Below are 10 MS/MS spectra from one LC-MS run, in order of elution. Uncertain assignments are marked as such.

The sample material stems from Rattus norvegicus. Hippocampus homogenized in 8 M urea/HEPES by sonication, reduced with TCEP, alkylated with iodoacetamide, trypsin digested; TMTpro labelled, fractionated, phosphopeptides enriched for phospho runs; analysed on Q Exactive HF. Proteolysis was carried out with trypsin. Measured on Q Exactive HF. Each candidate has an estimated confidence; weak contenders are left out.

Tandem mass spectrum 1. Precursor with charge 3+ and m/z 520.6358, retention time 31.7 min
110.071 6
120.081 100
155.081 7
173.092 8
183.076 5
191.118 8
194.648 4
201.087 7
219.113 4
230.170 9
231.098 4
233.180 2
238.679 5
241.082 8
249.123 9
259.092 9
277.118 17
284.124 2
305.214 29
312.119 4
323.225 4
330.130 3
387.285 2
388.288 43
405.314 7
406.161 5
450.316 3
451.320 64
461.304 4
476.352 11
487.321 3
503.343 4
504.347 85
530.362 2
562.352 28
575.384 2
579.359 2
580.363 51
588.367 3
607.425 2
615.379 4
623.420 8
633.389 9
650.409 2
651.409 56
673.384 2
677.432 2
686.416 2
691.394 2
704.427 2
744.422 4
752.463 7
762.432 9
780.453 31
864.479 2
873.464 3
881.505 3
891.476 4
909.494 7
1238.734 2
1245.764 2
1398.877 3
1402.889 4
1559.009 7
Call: [+304.2071]-KAFEEAEK[+304.2071] (confidence 55%); alternatively K[+304.2071]AFEEAEK[+304.2071] (confidence 30%)
Localization is not certain.
Source protein: Transitional endoplasmic reticulum ATPase (Vcp, P46462)
Position in protein: 288-295
Species: Rattus norvegicus
Fragment matches for the first candidate:
110.071 6 ?
120.081 100 imm(F)
155.081 7 ?
173.092 8 int(EA-CO)
183.076 5 int(EA-H2O)
191.118 8 int(AF-CO)
194.648 4 ?
201.087 7 int(EA)
219.113 4 int(AF)
230.170 9 ?
231.098 4 int(EE-CO)
233.180 2 ?
238.679 5 ?
241.082 8 int(EE-H2O)
249.123 9 int(FE-CO)
259.092 9 int(EE)
277.118 17 int(FE)
284.124 2 ?
305.214 29 intact tag
312.119 4 int(EEA-H2O)
323.225 4 ?
330.130 3 int(EEA)
387.285 2 ?
388.288 43 ?
405.314 7 a1
406.161 5 int(FEE)
450.316 3 ?
451.320 64 y1
461.304 4 ?
476.352 11 a2
487.321 3 b2-NH3
503.343 4 ?
504.347 85 b2
530.362 2 ?
562.352 28 y2-H2O
575.384 2 ?
579.359 2 ?
580.363 51 y2
588.367 3 ?
607.425 2 ?
615.379 4 ?
623.420 8 a3
633.389 9 y3-H2O
650.409 2 ?
651.409 56 b3
673.384 2 ?
677.432 2 ?
686.416 2 ?
691.394 2 ?
704.427 2 ?
744.422 4 ?
752.463 7 a4
762.432 9 y4-H2O
780.453 31 b4
864.479 2 ?
873.464 3 ?
881.505 3 a5
891.476 4 b5-H2O
909.494 7 b5
1238.734 2 ?
1245.764 2 ?
1398.877 3 ?
1402.889 4 ?
1559.009 7 ?

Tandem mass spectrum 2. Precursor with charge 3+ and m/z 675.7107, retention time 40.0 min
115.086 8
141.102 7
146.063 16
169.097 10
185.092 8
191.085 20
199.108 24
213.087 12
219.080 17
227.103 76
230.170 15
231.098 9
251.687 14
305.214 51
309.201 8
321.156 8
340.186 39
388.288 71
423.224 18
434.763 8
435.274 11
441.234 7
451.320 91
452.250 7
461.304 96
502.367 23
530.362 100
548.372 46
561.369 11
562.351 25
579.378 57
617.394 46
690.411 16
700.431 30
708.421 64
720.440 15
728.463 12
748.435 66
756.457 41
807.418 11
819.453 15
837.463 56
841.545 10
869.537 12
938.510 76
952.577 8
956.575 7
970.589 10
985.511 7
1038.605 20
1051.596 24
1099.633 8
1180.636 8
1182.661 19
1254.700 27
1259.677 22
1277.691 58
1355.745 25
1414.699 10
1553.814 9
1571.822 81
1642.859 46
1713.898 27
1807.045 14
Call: MSPK[+304.2071]PELTEEQK[+304.2071] (confidence 99%)
Modifications: a TMTpro tag on K4 and a TMTpro tag on K12
Molecular formula: C76[13C]14H151N17[15N]4O28S
Source protein: Centrin 2 (Cetn2, G3V9W0)
Position in protein: 182-193
Species: Rattus norvegicus
Fragment matches:
115.086 8 ?
141.102 7 ?
146.063 16 ?
169.097 10 ?
185.092 8 ?
191.085 20 a2
199.108 24 ?
213.087 12 ?
219.080 17 b2
227.103 76 ?
230.170 15 ?
231.098 9 ?
251.687 14 ?
305.214 51 intact tag
309.201 8 ?
321.156 8 ?
340.186 39 int(PEL)
388.288 71 ?
423.224 18 ?
434.763 8 ?
435.274 11 ?
441.234 7 int(PELT)
451.320 91 y1
452.250 7 ?
461.304 96 ?
502.367 23 ?
530.362 100 ?
548.372 46 ?
561.369 11 y2-H2O
562.351 25 y2-NH3
579.378 57 y2
617.394 46 int(SPK[+304.2071])
690.411 16 y3-H2O
700.431 30 ?
708.421 64 y3
720.440 15 a4
728.463 12 ?
748.435 66 b4
756.457 41 int(PK[+304.2071]PE)
807.418 11 ?
819.453 15 y4-H2O
837.463 56 y4
841.545 10 ?
869.537 12 int(PK[+304.2071]PEL)
938.510 76 y5
952.577 8 ?
956.575 7 ?
970.589 10 int(PK[+304.2071]PELT)
985.511 7 ?
1038.605 20 ?
1051.596 24 y6
1099.633 8 ?
1180.636 8 y7
1182.661 19 ?
1254.700 27 ?
1259.677 22 y8-H2O
1277.691 58 y8
1355.745 25 ?
1414.699 10 ?
1553.814 9 ?
1571.822 81 ?
1642.859 46 ?
1713.898 27 ?
1807.045 14 y10

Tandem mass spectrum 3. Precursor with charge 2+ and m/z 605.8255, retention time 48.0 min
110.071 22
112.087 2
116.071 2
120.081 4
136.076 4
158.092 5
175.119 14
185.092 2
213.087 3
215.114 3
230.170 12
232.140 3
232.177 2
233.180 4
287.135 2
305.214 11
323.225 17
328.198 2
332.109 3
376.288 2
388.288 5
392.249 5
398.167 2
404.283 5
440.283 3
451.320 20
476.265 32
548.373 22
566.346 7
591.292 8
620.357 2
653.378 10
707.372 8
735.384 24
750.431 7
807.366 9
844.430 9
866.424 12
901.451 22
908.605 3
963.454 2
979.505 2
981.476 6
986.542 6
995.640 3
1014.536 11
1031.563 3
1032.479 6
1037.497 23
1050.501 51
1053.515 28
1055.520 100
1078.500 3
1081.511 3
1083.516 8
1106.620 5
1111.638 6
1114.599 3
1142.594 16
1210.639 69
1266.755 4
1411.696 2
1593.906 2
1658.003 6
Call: [+304.2071]-VSEDMLGR (confidence 99%)
Modifications: a TMTpro tag on the N-terminus
Molecular formula: C44[13C]7H88N12[15N]2O17S
Fragment matches:
110.071 22 ?
112.087 2 imm(R-NH3)
116.071 2 ?
120.081 4 ?
136.076 4 ?
158.092 5 y1-NH3
175.119 14 y1
185.092 2 ?
213.087 3 ?
215.114 3 y2-NH3
230.170 12 ?
232.140 3 y2
232.177 2 ?
233.180 4 ?
287.135 2 ?
305.214 11 intact tag
323.225 17 ?
328.198 2 y3-NH3
332.109 3 ?
376.288 2 a1
388.288 5 ?
392.249 5 ?
398.167 2 ?
404.283 5 b1
440.283 3 ?
451.320 20 ?
476.265 32 y4
548.373 22 ?
566.346 7 ?
591.292 8 y5
620.357 2 b3
653.378 10 ?
707.372 8 ?
735.384 24 b4
750.431 7 ?
807.366 9 y7
844.430 9 ?
866.424 12 b5
901.451 22 ?
908.605 3 ?
963.454 2 ?
979.505 2 b6
981.476 6 ?
986.542 6 ?
995.640 3 ?
1014.536 11 ?
1031.563 3 ?
1032.479 6 ?
1037.497 23 ?
1050.501 51 ?
1053.515 28 ?
1055.520 100 ?
1078.500 3 ?
1081.511 3 ?
1083.516 8 ?
1106.620 5 ?
1111.638 6 ?
1114.599 3 ?
1142.594 16 ?
1210.639 69 precursor
1266.755 4 ?
1411.696 2 ?
1593.906 2 ?
1658.003 6 ?

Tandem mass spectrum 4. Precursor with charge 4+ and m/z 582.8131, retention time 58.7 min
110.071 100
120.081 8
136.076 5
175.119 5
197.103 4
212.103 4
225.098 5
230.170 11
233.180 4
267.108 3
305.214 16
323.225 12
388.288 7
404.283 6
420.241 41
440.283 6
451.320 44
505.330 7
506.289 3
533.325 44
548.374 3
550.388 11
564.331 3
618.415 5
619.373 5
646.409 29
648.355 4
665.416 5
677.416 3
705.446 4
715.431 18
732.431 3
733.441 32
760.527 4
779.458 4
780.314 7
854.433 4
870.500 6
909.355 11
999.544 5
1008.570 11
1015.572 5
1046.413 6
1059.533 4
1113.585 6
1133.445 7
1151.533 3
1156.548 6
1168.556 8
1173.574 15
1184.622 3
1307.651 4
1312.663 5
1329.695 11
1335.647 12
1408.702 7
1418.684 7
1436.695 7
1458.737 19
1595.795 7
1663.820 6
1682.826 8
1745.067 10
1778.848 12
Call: [+304.2071]-DLLSHENAETLNDVK[+304.2071] with a sodium ion in place of a proton (+21.982 Da) (unlocalised) (confidence 90%)
Source protein: Calcium uniporter protein (Mcu, A6K3V1)
Position in protein: 165-179
Species: Rattus norvegicus
Fragment matches:
110.071 100 imm(H)
120.081 8 ?
136.076 5 ?
175.119 5 ?
197.103 4 int(SH-CO)
212.103 4 ?
225.098 5 int(SH)
230.170 11 ?
233.180 4 ?
267.108 3 int(HE)
305.214 16 intact tag
323.225 12 ?
388.288 7 ?
404.283 6 ?
420.241 41 b1
440.283 6 ?
451.320 44 y1
505.330 7 a2
506.289 3 ?
533.325 44 b2
548.374 3 ?
550.388 11 y2
564.331 3 ?
618.415 5 a3
619.373 5 ?
646.409 29 b3
648.355 4 ?
665.416 5 y3
677.416 3 ?
705.446 4 a4
715.431 18 b4-H2O
732.431 3 ?
733.441 32 b4
760.527 4 ?
779.458 4 y4
780.314 7 ?
854.433 4 ?
870.500 6 b5
909.355 11 ?
999.544 5 b6
1008.570 11 ?
1015.572 5 ?
1046.413 6 ?
1059.533 4 ?
1113.585 6 b7
1133.445 7 ?
1151.533 3 ?
1156.548 6 ?
1168.556 8 ?
1173.574 15 ?
1184.622 3 b8
1307.651 4 a9
1312.663 5 y9-NH3
1329.695 11 y9
1335.647 12 b9
1408.702 7 a10
1418.684 7 b10-H2O
1436.695 7 b10
1458.737 19 y10
1595.795 7 y11
1663.820 6 b12
1682.826 8 y12
1745.067 10 ?
1778.848 12 b13

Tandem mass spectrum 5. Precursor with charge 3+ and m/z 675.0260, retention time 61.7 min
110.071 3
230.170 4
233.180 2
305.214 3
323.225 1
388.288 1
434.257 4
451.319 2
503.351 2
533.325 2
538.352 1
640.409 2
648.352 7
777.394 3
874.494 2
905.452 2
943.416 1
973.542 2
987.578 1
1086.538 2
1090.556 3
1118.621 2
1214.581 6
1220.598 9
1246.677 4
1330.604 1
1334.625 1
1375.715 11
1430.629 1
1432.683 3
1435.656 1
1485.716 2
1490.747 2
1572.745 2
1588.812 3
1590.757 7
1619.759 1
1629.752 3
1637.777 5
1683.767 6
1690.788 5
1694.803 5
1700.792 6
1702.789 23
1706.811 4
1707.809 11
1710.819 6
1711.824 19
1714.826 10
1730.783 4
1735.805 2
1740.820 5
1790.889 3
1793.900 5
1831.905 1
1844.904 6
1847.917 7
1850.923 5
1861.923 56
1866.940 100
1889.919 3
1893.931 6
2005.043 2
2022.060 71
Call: unassigned

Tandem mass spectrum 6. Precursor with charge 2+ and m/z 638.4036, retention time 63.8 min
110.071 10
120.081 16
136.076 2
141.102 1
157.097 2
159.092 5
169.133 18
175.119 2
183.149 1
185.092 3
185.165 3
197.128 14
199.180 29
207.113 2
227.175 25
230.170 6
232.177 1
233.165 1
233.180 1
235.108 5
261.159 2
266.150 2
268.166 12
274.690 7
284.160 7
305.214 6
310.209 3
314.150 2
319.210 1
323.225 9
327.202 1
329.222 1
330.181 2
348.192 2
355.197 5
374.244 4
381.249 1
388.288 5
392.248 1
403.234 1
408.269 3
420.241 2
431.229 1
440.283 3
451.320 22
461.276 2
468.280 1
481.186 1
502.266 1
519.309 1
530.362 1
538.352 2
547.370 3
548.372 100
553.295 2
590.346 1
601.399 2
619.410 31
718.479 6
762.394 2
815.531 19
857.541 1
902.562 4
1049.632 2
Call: IIFSPVAPK[+304.2071] (confidence 99%)
Modifications: a TMTpro tag on K9
Molecular formula: C56[13C]7H103N11[15N]2O14
Source protein: UDP-N-acetylglucosamine--peptide N-acetylglucosaminyltransferase 110 kDa subunit (Ogt, P56558)
Position in protein: 890-898
Species: Rattus norvegicus
Fragment matches:
110.071 10 ?
120.081 16 imm(F)
136.076 2 ?
141.102 1 ?
157.097 2 int(SP-CO)
159.092 5 ?
169.133 18 int(PV-CO)
175.119 2 ?
183.149 1 ?
185.092 3 int(SP)
185.165 3 ?
197.128 14 int(PV)
199.180 29 a2
207.113 2 int(FS-CO)
227.175 25 b2
230.170 6 ?
232.177 1 ?
233.165 1 int(IF-CO)
233.180 1 ?
235.108 5 int(FS)
261.159 2 int(IF)
266.150 2 int(SPV-H2O)
268.166 12 int(PVA)
274.690 7 ?
284.160 7 int(SPV)
305.214 6 intact tag
310.209 3 ?
314.150 2 ?
319.210 1 ?
323.225 9 ?
327.202 1 ?
329.222 1 ?
330.181 2 int(IFS-H2O)
348.192 2 int(IFS)
355.197 5 int(SPVA)
374.244 4 b3
381.249 1 ?
388.288 5 ?
392.248 1 ?
403.234 1 ?
408.269 3 y5^2+
420.241 2 ?
431.229 1 int(FSPV)
440.283 3 ?
451.320 22 y1
461.276 2 b4
468.280 1 ?
481.186 1 ?
502.266 1 ?
519.309 1 ?
530.362 1 y2-H2O
538.352 2 ?
547.370 3 ?
548.372 100 y2
553.295 2 ?
590.346 1 ?
601.399 2 y3-H2O
619.410 31 y3
718.479 6 y4
762.394 2 ?
815.531 19 y5
857.541 1 ?
902.562 4 y6
1049.632 2 y7

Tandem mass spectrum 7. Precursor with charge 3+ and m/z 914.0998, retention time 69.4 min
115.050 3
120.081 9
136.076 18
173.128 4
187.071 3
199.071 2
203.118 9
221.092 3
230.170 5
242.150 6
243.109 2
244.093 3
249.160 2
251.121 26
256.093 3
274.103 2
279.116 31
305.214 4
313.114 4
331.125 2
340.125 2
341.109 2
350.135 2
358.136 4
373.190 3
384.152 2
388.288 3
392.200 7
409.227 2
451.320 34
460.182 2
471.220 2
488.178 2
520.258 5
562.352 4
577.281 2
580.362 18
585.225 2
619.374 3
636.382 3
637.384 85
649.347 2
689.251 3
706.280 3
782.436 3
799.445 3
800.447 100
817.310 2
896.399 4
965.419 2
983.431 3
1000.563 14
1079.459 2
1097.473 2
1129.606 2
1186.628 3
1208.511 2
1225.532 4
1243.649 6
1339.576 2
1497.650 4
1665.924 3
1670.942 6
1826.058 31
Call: FMIQGGDFSNQNGTGGESIYGEK[+304.2071] (confidence 99%)
Modifications: a TMTpro tag on K23
Molecular formula: C112[13C]7H179N29[15N]2O41S
Fragment matches:
115.050 3 int(GG)
120.081 9 imm(F)
136.076 18 imm(Y)
173.128 4 ?
187.071 3 int(GE)
199.071 2 ?
203.118 9 ?
221.092 3 int(YG)
230.170 5 ?
242.150 6 int(IQ)
243.109 2 int(NQ)
244.093 3 int(GGE)
249.160 2 ?
251.121 26 a2
256.093 3 int(GES-H2O)
274.103 2 int(GES)
279.116 31 b2
305.214 4 intact tag
313.114 4 ?
331.125 2 int(GGES)
340.125 2 ?
341.109 2 ?
350.135 2 int(DFS)
358.136 4 int(QGGD)
373.190 3 int(MIQ)
384.152 2 ?
388.288 3 ?
392.200 7 b3
409.227 2 ?
451.320 34 y1
460.182 2 ?
471.220 2 ?
488.178 2 ?
520.258 5 b4
562.352 4 y2-H2O
577.281 2 b5
580.362 18 y2
585.225 2 ?
619.374 3 y3-H2O
636.382 3 ?
637.384 85 y3
649.347 2 ?
689.251 3 ?
706.280 3 ?
782.436 3 y4-H2O
799.445 3 ?
800.447 100 y4
817.310 2 ?
896.399 4 b8
965.419 2 b9-H2O
983.431 3 b9
1000.563 14 y6
1079.459 2 b10-H2O
1097.473 2 b10
1129.606 2 y7
1186.628 3 y8
1208.511 2 b11-NH3
1225.532 4 b11
1243.649 6 y9
1339.576 2 b12
1497.650 4 b14
1665.924 3 ?
1670.942 6 ?
1826.058 31 ?

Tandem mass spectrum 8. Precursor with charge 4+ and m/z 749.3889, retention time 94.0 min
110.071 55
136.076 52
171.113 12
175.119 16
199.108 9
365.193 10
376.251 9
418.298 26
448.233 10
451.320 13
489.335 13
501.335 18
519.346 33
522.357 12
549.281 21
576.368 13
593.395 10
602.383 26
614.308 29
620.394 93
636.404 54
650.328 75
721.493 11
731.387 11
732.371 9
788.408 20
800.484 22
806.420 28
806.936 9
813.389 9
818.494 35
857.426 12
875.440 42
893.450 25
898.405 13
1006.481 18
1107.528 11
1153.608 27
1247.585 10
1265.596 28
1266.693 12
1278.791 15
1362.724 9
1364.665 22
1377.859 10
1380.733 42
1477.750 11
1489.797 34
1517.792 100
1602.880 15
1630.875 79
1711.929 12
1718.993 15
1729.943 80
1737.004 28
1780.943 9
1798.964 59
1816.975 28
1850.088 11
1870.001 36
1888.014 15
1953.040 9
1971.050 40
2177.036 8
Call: no confident match

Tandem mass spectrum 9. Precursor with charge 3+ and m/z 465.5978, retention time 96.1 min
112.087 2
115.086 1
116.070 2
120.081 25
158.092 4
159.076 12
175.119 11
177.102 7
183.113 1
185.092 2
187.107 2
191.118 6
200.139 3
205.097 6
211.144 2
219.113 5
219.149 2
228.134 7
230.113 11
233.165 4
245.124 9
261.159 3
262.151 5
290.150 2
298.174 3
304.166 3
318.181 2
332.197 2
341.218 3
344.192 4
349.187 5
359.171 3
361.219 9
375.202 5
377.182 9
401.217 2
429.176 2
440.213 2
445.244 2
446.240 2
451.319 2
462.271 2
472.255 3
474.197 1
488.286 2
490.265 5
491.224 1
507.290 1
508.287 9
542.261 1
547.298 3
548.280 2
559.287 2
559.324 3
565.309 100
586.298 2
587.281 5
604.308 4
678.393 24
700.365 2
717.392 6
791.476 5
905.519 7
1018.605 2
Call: SAAFLNLIGFVSR (confidence 99%)
Modifications: none
Molecular formula: C65H103N17O17
Source protein: Biliverdin reductase A (Blvra, P46844)
Position in protein: 32-44
Species: Rattus norvegicus
Fragment matches:
112.087 2 imm(R-NH3)
115.086 1 ?
116.070 2 ?
120.081 25 imm(F)
158.092 4 y1-NH3
159.076 12 b2
175.119 11 y1
177.102 7 int(GF-CO)
183.113 1 ?
185.092 2 ?
187.107 2 int(VS)
191.118 6 int(AF-CO)
200.139 3 int(LN-CO)
205.097 6 int(GF)
211.144 2 ?
219.113 5 int(AF)
219.149 2 ?
228.134 7 int(LN)
230.113 11 b3
233.165 4 int(FL-CO)
245.124 9 y2-NH3
261.159 3 int(FL)
262.151 5 y2
290.150 2 int(AAF)
298.174 3 ?
304.166 3 int(GFV)
318.181 2 int(IGF)
332.197 2 int(AFL)
341.218 3 int(LNL)
344.192 4 y3-NH3
349.187 5 a4
359.171 3 b4-H2O
361.219 9 y3
375.202 5 int(FLN)
377.182 9 b4
401.217 2 ?
429.176 2 ?
440.213 2 ?
445.244 2 ?
446.240 2 int(AFLN)
451.319 2 ?
462.271 2 a5
472.255 3 b5-H2O
474.197 1 ?
488.286 2 int(FLNL)
490.265 5 b5
491.224 1 ?
507.290 1 ?
508.287 9 y4
542.261 1 ?
547.298 3 y5-H2O
548.280 2 y5-NH3
559.287 2 ?
559.324 3 ?
565.309 100 y5
586.298 2 b6-H2O
587.281 5 b6-NH3
604.308 4 b6
678.393 24 y6
700.365 2 b7-NH3
717.392 6 b7
791.476 5 y7
905.519 7 y8
1018.605 2 y9

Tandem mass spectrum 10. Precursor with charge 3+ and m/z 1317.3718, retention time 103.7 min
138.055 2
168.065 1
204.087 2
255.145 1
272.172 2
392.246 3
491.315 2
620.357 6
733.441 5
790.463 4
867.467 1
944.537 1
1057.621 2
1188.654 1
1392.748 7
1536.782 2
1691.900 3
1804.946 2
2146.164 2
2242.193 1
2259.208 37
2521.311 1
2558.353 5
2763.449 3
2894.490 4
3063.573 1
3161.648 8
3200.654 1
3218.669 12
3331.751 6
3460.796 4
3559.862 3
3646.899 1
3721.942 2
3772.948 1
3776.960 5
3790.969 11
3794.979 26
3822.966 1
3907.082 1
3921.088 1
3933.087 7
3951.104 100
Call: [+304.2071]-SVELGPGIMGAIFDGIQRPLSDISSQTQSIYIPR (confidence 90%)
Modifications: a TMTpro tag on the N-terminus
Molecular formula: C169[13C]7H286N44[15N]2O54S
Source protein: V-type proton ATPase catalytic subunit A (Atp6v1a, A0A1W2Q641)
Position in protein: 133-166
Species: Rattus norvegicus
Fragment matches:
138.055 2 ?
168.065 1 ?
204.087 2 ?
255.145 1 y2-NH3
272.172 2 y2
392.246 3 b1
491.315 2 b2
620.357 6 b3
733.441 5 b4
790.463 4 b5
867.467 1 ?
944.537 1 b7
1057.621 2 b8
1188.654 1 b9
1392.748 7 y12
1536.782 2 ?
1691.900 3 b14
1804.946 2 y16
2146.164 2 b18
2242.193 1 y20-NH3
2259.208 37 y20
2521.311 1 y22
2558.353 5 b22
2763.449 3 ?
2894.490 4 ?
3063.573 1 y28
3161.648 8 ?
3200.654 1 y30-NH3
3218.669 12 ?
3331.751 6 ?
3460.796 4 ?
3559.862 3 ?
3646.899 1 ?
3721.942 2 ?
3772.948 1 ?
3776.960 5 ?
3790.969 11 ?
3794.979 26 ?
3822.966 1 ?
3907.082 1 ?
3921.088 1 ?
3933.087 7 ?
3951.104 100 ?